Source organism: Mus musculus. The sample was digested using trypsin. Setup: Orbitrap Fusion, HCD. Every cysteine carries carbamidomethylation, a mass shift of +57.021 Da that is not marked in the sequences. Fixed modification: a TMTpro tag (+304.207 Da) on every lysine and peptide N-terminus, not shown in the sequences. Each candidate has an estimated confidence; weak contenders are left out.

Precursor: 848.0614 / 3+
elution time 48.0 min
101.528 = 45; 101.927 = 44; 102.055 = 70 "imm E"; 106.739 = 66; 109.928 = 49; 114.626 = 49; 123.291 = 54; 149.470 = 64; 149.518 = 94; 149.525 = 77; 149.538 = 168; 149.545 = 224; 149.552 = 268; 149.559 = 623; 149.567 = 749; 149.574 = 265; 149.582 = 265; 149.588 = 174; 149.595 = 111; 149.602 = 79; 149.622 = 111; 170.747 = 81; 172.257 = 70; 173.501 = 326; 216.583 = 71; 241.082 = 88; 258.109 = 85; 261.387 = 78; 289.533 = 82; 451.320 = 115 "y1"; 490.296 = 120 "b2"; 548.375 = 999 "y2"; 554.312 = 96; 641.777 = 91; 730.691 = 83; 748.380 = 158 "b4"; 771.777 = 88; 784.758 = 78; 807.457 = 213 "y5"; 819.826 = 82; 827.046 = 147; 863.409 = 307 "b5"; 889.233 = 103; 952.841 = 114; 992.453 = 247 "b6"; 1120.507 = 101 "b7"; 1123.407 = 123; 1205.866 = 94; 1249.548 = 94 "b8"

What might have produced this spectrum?
ANEEDEQEEGGDGASGDPK, probability 0.99

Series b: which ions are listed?
b2, b4, b5, b6, b7 and b8.